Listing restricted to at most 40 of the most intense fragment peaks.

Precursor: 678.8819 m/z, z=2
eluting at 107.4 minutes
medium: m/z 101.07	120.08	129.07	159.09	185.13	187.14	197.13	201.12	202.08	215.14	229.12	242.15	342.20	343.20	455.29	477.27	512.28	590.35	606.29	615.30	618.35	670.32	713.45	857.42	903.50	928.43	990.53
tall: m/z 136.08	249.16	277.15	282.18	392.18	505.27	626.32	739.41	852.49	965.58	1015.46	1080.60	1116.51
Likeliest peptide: YLDLILNNNVR(+10.01) - 0.99
Mods: a heavy SILAC label on R11
Chemical formula: C54[13C]6H99N13[15N]4O18
Theoretical neutral mass: 1355.7437 Da
Precursor error: +4.1 ppm
Explained intensity: 69%
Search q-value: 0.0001
Measured neutral mass: 1355.749 Da
Order taken from the database: Y1-L2, N8-V10
Identified fragments:
m/z 185.13: y_1 +R(+10.01)
m/z 512.28: y_4 +NNV
m/z 626.32: y_5 +N
m/z 739.41: y_6 +L
m/z 852.49: y_7 +I
m/z 965.58: y_8 +L
m/z 1080.60: y_9 +D
m/z 277.15: b_2 +YL
m/z 392.18: b_3 +D
m/z 505.27: b_4 +L
m/z 618.35: b_5 +I
m/z 249.16: a_2
m/z 477.27: a_4
m/z 590.35: a_5
m/z 201.12: int. LD-CO
m/z 229.12: int. LD
m/z 342.20: int. LDL
m/z 455.29: int. LDLI
m/z 136.08: imm Y

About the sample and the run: The specimen is from Drosophila melanogaster. The sample: strain: S2R+; material: cells; silac mix: Hakai knockdown (heavy) vs lacZ control knockdown (light), forward. Protease: trypsin. The mass spectrometer used was Q Exactive Plus, with HCD as the fragmentation method.